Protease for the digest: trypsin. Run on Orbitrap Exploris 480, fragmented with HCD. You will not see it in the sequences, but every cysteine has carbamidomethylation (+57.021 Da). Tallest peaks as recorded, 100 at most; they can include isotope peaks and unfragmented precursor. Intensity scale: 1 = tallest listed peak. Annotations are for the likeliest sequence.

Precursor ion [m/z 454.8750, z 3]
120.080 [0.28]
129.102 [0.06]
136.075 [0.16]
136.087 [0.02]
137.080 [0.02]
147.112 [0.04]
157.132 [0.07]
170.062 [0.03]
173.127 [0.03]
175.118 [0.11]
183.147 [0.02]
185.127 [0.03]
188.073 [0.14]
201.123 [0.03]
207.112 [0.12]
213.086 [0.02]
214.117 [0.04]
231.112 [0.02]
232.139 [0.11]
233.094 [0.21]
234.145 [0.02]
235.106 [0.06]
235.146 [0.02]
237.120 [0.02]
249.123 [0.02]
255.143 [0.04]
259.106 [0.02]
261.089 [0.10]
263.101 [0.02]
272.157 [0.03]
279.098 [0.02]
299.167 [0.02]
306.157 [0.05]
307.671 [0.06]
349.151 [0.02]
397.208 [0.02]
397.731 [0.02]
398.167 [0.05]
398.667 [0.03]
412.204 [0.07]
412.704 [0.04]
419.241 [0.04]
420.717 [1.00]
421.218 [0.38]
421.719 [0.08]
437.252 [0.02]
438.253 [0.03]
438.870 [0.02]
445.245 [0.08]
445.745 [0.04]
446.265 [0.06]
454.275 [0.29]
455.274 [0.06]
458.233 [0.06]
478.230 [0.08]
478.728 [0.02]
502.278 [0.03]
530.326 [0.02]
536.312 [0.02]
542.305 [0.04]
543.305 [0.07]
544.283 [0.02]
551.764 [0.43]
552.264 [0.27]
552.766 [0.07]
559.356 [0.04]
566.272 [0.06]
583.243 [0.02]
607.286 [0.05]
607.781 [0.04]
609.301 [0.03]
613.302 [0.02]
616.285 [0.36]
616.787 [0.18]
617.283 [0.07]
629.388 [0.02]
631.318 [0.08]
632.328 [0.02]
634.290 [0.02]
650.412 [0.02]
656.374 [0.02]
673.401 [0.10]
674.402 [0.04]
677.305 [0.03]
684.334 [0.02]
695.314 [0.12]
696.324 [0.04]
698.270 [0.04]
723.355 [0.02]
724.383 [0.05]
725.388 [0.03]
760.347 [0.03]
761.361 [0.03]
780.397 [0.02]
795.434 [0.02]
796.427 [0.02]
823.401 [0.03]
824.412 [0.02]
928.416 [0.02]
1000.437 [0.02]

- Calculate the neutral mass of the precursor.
  1361.603 Da, i.e. (m/z − 1.00728) × 3.

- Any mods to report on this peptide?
  No, none.

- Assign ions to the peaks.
  175.118 -> y(1) +R, 232.139 -> y(2) +G, 458.233 -> y(4) +PE, 307.671 -> y(5)++ +R, 420.717 -> y(7)++ +PE, 478.230 -> y(8)++ +D, 551.764 -> y(9)++ +F, 616.285 -> y(10)++ +E, 261.089 -> b(2) +ME, 823.401 -> y(7)-NH3, 412.204 -> y(7)-NH3++, 233.094 -> a(2), 213.086 -> DP internal, 235.106 -> FD-CO internal, 263.101 -> FD internal, 120.080 -> imm F, 412.704 -> y(7)-NH3++ 13C, 421.218 -> y(7)++ 13C, 421.719 -> y(7)++ 13C2, 478.728 -> y(8)++ 13C, 552.264 -> y(9)++ 13C, 552.766 -> y(9)++ 13C2, 616.787 -> y(10)++ 13C, 617.283 -> y(10)++ 13C2

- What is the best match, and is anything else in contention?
  MEFDPERPEGR - secure